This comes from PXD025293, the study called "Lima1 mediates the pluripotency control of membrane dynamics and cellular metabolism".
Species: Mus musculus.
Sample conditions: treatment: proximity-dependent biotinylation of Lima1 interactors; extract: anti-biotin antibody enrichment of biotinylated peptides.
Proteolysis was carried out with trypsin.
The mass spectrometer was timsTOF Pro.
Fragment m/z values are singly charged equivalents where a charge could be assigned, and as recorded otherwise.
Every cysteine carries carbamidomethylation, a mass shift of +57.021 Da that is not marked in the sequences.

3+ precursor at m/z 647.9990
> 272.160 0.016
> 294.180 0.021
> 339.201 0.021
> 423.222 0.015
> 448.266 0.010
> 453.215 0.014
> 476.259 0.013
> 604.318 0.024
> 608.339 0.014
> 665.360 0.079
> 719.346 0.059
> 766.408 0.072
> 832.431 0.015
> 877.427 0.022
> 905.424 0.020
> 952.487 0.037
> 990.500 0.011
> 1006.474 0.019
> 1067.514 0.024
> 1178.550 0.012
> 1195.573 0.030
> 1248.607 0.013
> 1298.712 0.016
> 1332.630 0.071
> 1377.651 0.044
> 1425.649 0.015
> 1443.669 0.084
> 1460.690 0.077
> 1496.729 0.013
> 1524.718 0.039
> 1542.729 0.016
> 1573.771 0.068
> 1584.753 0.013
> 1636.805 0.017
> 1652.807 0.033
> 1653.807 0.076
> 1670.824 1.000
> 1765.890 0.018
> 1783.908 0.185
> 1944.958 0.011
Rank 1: no confident match